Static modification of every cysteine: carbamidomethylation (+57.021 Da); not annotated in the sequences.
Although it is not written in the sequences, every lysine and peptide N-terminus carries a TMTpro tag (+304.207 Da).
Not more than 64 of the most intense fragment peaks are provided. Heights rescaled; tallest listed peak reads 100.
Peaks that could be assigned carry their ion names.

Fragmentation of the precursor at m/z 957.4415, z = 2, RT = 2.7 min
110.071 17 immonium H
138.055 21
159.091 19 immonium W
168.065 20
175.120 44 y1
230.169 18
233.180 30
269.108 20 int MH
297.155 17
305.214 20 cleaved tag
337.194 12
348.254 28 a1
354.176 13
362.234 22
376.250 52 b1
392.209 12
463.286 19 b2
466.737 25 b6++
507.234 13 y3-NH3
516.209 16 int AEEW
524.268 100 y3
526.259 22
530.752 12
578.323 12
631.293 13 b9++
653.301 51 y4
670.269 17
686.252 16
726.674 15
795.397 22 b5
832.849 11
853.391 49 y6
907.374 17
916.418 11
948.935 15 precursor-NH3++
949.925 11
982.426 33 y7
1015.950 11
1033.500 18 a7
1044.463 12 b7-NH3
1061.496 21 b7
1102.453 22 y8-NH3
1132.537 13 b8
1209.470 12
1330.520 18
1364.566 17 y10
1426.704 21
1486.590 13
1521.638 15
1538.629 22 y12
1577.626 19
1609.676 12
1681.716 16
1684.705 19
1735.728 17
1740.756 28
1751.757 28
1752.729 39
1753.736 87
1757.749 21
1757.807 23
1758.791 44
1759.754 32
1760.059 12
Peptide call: ASSNMHEAEEWYR
Estimated confidence: 99%
Molecular formula: C76[13C]7H121N21[15N]2O27S; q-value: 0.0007; Source protein: Glial fibrillary acidic protein (GFAP, P14136); Residues: 246-258; Precursor neutral mass: 1912.868 Da; Stretches of unproven order: N4-M5, W11-Y12

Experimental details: The material is from Homo sapiens. Peptides were produced with trypsin as the protease. The peptide ions were fragmented by HCD; the mass spectrometer was Orbitrap Astral.